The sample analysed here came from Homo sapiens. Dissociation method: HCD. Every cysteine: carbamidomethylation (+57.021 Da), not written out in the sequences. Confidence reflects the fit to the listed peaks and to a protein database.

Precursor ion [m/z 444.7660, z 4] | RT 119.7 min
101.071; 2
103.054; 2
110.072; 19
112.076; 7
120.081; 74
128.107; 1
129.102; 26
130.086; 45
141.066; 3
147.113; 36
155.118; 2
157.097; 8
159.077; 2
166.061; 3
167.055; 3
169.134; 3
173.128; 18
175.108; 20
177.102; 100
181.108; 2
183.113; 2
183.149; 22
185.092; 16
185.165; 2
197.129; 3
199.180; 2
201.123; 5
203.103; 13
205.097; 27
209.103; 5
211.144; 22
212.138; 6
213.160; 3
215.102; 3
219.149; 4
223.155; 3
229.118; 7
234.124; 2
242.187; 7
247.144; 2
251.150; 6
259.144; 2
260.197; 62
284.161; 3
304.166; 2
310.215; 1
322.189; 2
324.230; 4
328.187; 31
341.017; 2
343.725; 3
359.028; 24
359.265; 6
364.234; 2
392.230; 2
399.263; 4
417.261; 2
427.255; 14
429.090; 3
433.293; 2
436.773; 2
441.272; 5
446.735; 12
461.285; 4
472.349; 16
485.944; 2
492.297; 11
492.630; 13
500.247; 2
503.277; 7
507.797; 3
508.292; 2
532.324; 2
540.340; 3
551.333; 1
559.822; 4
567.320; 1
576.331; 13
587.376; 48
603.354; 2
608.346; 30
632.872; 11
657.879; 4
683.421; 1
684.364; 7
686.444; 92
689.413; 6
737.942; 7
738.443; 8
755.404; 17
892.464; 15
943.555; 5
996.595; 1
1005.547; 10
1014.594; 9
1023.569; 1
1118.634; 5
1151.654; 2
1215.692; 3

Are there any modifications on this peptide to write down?
None.

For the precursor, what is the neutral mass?
Taking the proton mass 1.00728 off the m/z and then multiplying by 4 gives 1775.035 Da.

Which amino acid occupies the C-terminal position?
Lysine (K).

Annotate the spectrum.
imm H 110.072 | y1-H2O 129.102 | y1-NH3 130.086 | y1 147.113 | a2 175.108 | b2-H2O 185.092 | b2 203.103 | y2-H2O 242.187 | y2 260.197 | b3-H2O 284.161 | int(LHA) 322.189 | int(PLL) 324.230 | int(VDI) 328.187 | int(LLH) 364.234 | int(PLLH) 461.285 | y13+++ 492.297 | y13+++ M+1 492.630 | int(REVD) 500.247 | y9++ 507.797 | int(PLLHA) 532.324 | y10-H2O++ 567.320 | y10++ 576.331 | y11++ 632.872 | y12++ 689.413 | y13++ 737.942 | y13++ M+1 738.443 | y8 943.555 | y9 1014.594 | y10 1151.654

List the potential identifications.
  TTVPLLHAAIREVDIK (almost certain)